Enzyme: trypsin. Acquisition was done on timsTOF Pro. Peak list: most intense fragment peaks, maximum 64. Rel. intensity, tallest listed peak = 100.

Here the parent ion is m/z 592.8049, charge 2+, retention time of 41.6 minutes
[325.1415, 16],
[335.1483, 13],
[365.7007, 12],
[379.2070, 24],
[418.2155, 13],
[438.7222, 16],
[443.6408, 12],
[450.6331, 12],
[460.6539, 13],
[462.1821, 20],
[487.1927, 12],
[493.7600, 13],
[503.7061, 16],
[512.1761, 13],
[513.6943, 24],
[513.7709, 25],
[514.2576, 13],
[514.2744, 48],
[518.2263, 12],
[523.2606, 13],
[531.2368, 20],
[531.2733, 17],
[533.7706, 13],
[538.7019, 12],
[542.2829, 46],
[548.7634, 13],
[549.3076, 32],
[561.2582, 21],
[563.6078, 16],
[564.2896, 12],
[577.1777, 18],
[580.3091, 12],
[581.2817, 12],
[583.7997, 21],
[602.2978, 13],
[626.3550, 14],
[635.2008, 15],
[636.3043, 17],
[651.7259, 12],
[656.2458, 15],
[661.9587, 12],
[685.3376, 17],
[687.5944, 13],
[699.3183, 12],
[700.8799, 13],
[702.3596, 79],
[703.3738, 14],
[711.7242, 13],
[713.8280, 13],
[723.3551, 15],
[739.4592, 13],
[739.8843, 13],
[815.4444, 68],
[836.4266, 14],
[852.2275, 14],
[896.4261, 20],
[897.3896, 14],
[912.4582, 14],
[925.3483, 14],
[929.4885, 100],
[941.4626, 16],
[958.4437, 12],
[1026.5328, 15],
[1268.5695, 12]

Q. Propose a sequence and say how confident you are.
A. TGPNLH(+15.99)GLFGR - very likely

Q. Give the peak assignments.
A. 379.2070 (y3), 513.7709 (y9++), 533.7706 (y10-NH3++), 542.2829 (y10++), 549.3076 (y5), 583.7997 (precursor-H2O++), 636.3043 (b6), 685.3376 (y6-NH3), 702.3596 (y6), 815.4444 (y7), 912.4582 (y8-NH3), 929.4885 (y8), 1026.5328 (y9)

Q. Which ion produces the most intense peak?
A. The ion observed at m/z 929.4885 is y8. It represents the last 8 residues (NLHGLFGR), charge 1+.

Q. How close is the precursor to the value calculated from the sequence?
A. The mass error is -12.3 ppm, as the calculated m/z is 592.8122.

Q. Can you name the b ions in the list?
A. b6.

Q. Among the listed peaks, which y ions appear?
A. y3, y5, y6, y7, y8, y9 and y10.